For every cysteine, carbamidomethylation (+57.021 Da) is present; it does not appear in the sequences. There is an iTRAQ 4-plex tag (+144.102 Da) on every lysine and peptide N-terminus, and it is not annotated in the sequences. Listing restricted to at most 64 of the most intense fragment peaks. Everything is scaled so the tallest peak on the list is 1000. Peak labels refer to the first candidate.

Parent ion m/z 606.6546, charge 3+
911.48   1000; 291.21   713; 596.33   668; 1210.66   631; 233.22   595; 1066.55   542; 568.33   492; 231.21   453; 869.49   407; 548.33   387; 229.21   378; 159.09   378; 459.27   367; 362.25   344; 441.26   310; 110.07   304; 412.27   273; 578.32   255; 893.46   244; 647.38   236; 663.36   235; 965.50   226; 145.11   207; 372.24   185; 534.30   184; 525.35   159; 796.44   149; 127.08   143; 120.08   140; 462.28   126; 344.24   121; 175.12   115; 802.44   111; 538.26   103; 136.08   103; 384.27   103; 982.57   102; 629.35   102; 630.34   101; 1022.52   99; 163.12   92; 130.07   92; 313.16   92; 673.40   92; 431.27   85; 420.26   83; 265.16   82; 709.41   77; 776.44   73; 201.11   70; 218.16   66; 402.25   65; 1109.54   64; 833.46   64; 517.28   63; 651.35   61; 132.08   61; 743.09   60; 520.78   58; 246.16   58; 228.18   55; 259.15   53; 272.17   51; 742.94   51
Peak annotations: 291.21 = y1+, 362.25 = y2+, 548.33 = y3+, 663.36 = y4+, 776.44 = y5+, 1022.52 = y7+, 1109.54 = y8+, 259.15 = b2+, 372.24 = b3+, 459.27 = b4+, 596.33 = b5+, 709.41 = b6+, 796.44 = b7+, 911.48 = b8+, 441.26 = b4-H2O+, 578.32 = b5-H2O+, 893.46 = b8-H2O+, 344.24 = a3+, 431.27 = a4+, 568.33 = a5+, 110.07 = immonium H, 159.09 = immonium W, 145.11 = cleaved tag
Top candidate: GGLSHISDMIDWAK
Reliability: firm
Formula: C75[13C]6H128N20[15N]2O23S
Matched intensity: 51%
Bond coverage: 12 of 13
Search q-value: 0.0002
Precursor neutral mass: 1816.942 Da
Residues the ladder does not order: G1-G2
Probably co-isolated: GPLLTQDLWLNEK (3+, m/z 605.68): 412.27 = b3+, 420.26 = y2+, 525.35 = b4+, 534.30 = y3+, 647.38 = y4+, 833.46 = y5+, 869.49 = b7+, 982.57 = b8+

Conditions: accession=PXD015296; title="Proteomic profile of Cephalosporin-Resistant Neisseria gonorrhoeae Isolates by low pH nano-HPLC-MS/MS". The sample was prepared from Neisseria gonorrhoeae. Recorded for this sample: material: cells; medium: GC agar; time: 20 h growth; extract: whole-cell lysate, tryptic peptides; itraq channels: reference strain ATCC 49226 (114) and three cephalosporin-resistant clinical isolates (115, 116, 117). Peptides were produced with trypsin as the protease. The mass spectrometer used for acquisition was Q Exactive.